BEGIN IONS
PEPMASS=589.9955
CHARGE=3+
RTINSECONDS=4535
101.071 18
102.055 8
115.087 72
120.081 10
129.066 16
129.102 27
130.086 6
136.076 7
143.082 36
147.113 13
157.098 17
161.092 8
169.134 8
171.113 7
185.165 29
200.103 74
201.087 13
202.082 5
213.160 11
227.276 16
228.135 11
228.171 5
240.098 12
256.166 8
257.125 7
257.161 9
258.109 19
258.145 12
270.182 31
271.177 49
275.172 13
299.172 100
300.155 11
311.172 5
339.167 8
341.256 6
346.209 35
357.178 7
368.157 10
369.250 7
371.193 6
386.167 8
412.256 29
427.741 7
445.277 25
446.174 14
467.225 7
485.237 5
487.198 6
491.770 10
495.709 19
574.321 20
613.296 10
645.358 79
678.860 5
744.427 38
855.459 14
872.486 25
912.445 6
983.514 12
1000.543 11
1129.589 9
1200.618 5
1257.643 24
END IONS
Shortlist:
1) [Carbamyl]-VGVIVGAEQQVAEVAQK 0.85
Modified residues: carbamylation on the N-terminus
Molecular formula: C76H130N22O26
Monoisotopic mass: 1766.9527 Da
Explained intensity: 87%
Cleavages seen: 16 of 16
Observed mass: 1766.965 Da
Stretches of unproven order: none
Assignments: 299.172 b3+, 645.358 y6+, 200.103 b2+, 115.087 a1+, 271.177 a3+, 744.427 y7+, 143.082 b1+, 346.209 y3+, 270.182 internal GVI, 185.165 internal VI-CO, 412.256 b4+, 129.102 y1-H2O+, 445.277 y4+, 872.486 y8+, 1257.643 y12+, 574.321 y5+, 258.109 internal EQ, 101.071 imm(Q), 157.098 internal GV, 129.066 internal GA, 855.459 y8-NH3+, 275.172 y2+, 147.113 y1+, 201.087 internal AE, 258.145 y2-NH3+, 240.098 internal EQ-H2O, 983.514 y9-NH3+, 213.160 internal VI, 300.155 internal VAE, 1000.543 y9+, 228.135 internal QV, 491.770 y9-H2O++, 368.157 internal EQQ-H2O, 257.161 y2-H2O+, 1129.589 y10+, 102.055 imm(E), 386.167 internal EQQ, 369.250 internal GVIV, 357.178 internal VGAE, 257.125 internal QQ, 171.113 internal VA, 427.741 y8-H2O++, 371.193 internal AEVA, 130.086 y1-NH3+, 678.860 y13++, 485.237 internal EQQV, 1200.618 y11+

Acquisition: Proteolysis was carried out with trypsin. Tandem mass spectra were obtained by HCD.